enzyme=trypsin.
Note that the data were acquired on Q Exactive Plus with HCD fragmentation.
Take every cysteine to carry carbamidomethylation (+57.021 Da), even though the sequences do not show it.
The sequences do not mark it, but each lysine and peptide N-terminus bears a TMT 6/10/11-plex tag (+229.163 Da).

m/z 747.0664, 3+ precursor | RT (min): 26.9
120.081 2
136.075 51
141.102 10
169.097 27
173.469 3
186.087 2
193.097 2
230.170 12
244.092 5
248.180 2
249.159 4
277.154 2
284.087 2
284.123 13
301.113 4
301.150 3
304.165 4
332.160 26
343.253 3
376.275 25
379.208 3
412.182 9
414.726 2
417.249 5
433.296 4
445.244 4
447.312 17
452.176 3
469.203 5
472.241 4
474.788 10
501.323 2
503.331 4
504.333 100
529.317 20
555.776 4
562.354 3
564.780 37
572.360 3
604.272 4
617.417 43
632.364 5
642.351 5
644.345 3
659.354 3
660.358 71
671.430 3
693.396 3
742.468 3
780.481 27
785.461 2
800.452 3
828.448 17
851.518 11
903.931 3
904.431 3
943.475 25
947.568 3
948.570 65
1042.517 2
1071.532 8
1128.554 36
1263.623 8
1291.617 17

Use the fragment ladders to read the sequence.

Precursor m/z = 747.0664, charge = 3+, neutral mass = 2238.177 Da.

y ladder, starting at 19.018 for water plus a proton, read from the C-terminus:
y1 376.275: +357.257 = K(+229.16)
y2 447.312: +71.037 = A
y3 504.333: +57.021 = G
y4 617.417: +113.084 = L/I
y5 780.481: +163.064 = Y
y6 851.518: +71.037 = A
y7 948.570: +97.052 = P
Taking the last y ion from MH+ leaves 1290.61 = residues not identified by this step

b series, read from the N-terminus, beginning at a proton (1.007):
b1 343.253: +342.246 = L/I with the terminal +229.16
b 529.317: +186.064 = a gap consistent with W, or A + D, or E + G
b 660.358: +131.041 = M
b 828.448: +168.090 = a gap consistent with A + P
b 943.475: +115.027 = D
b 1071.532: +128.057 = Q
b 1128.554: +57.022 = G
b 1291.617: +163.063 = Y

Together the steps give L(186.064 Da)M(168.090 Da)DQGYPAYLGAK, with each open stretch written as its mass. Mass does not tell L from I, so L stands for either.

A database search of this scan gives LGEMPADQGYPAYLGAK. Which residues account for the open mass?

186.064: GE, 186.064 by calculation
168.090: PA, 168.090 by calculation
Total: 2238.176 Da calculated, 2238.177 Da from the precursor.

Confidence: firm
Explained peaks: 504.333 [y3]; 660.358 [b4]; 948.570 [y7]; 136.075 [immonium Y]; 617.417 [y4]; 1128.554 [b9]; 169.097 [internal PA]; 780.481 [y5]; 332.160 [internal YPA]; 943.475 [b7]; 376.275 [y1]; 529.317 [b3]; 447.312 [y2]; 1291.617 [b10]; 828.448 [b6]; 284.123 [internal PAD]; 230.170 [intact tag]; 851.518 [y6]; 474.788 [y7^2+]; 141.102 [internal PA-28]; 412.182 [internal PADQ]; 1071.532 [b8]; 1263.623 [a10]; 642.351 [b4-18]; 244.092 [internal DQ]; 632.364 [a4]; 469.203 [internal PADQG]; 445.244 [internal PAYL]; 301.113 [internal DQG]; 249.159 [internal YL-28]; 343.253 [b1]; 800.452 [a6]; 186.087 [internal QG]; 501.323 [a3]; 277.154 [internal YL]